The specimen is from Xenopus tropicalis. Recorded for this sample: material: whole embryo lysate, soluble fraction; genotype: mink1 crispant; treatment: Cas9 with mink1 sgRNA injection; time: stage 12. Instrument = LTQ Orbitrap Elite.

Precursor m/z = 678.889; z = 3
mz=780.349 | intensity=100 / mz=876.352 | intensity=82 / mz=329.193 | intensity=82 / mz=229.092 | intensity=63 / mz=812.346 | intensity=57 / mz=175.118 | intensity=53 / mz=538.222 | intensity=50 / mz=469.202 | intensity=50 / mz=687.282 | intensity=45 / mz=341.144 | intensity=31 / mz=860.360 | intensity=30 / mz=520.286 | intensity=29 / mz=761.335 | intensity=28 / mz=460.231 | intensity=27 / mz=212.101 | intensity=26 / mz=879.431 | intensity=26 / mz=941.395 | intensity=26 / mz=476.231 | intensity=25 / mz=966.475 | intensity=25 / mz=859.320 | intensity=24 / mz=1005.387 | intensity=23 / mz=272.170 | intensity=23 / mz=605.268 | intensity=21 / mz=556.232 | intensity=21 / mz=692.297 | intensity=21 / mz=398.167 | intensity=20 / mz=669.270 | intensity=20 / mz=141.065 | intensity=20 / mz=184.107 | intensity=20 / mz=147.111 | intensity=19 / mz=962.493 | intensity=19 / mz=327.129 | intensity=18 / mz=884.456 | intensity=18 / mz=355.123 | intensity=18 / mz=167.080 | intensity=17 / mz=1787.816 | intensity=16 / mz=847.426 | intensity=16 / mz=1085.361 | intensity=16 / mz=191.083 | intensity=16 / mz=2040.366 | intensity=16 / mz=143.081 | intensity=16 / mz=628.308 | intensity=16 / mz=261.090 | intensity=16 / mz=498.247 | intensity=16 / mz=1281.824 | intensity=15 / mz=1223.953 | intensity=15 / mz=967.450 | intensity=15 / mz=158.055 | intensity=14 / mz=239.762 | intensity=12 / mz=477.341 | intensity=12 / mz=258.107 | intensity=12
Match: AS(+79.97)AEGASMM(+15.99)EDS(+79.97)SEM(+15.99)GPR
Certainty: 80%
Other contenders: AS(+79.97)AEGASM(+15.99)MEDS(+79.97)SEM(+15.99)GPR, 15%
The site of the modification is ambiguous.
Marked peaks for the first candidate: 175.12 -> y1+; 272.17 -> y2+; 329.19 -> y3+; 476.23 -> y4+; 605.27 -> y5+; 692.30 -> y6+; 628.31 -> y6-CH4SO+; 761.34 -> y7-H3PO4+; 876.35 -> y8-H3PO4+; 1005.39 -> y9-H3PO4+; 1085.36 -> y9-H2O+; 141.07 -> b2-H3PO4+; 212.10 -> b3-H3PO4+; 341.14 -> b4-H3PO4+; 398.17 -> b5-H3PO4+; 469.20 -> b6-H3PO4+; 556.23 -> b7-H3PO4+; 687.28 -> b8-H3PO4+; 258.11 -> internal AEG